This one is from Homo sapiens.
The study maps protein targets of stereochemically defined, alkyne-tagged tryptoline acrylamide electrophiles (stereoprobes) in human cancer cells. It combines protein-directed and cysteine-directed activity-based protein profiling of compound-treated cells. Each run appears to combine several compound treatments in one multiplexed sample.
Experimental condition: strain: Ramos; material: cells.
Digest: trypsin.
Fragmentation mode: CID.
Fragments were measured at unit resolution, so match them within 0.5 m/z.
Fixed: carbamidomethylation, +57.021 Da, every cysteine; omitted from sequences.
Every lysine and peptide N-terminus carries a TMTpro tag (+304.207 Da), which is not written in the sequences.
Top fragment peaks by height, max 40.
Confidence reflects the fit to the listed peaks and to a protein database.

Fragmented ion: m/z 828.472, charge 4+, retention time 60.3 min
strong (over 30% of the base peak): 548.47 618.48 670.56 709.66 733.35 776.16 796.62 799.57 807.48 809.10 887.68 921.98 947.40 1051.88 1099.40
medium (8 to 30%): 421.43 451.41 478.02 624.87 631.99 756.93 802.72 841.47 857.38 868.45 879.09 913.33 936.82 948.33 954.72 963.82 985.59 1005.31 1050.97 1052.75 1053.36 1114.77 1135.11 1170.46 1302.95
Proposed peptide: AAGNPGSLAAPIDHKPCSAPLEPK - 99%
Mods: only the fixed ones
Theoretical neutral mass: 3309.8325 Da
Intensity explained: 47%
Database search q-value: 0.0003
Protein match: Mediator of DNA damage checkpoint protein 1 (MDC1, Q14676)
Location: 1726-1749
Protein's organism: Homo sapiens
Precursor neutral mass: 3309.859 Da
What each peak is: y1 451.41 | y2 548.47 | y5 887.68 | y9 1302.95 | y10(2+) 868.45 | y13(2+) 1050.97 | y14(2+) 1099.40 | y14(3+) 733.35 | y15(2+) 1135.11 | y16(2+) 1170.46 | b4 618.48 | b10 1114.77 | b15(2+) 1005.31 | b15(3+) 670.56 | b19(3+) 809.10 | b21(3+) 879.09 | b22(3+) 921.98 | y11(2+) or y21(3+) 936.82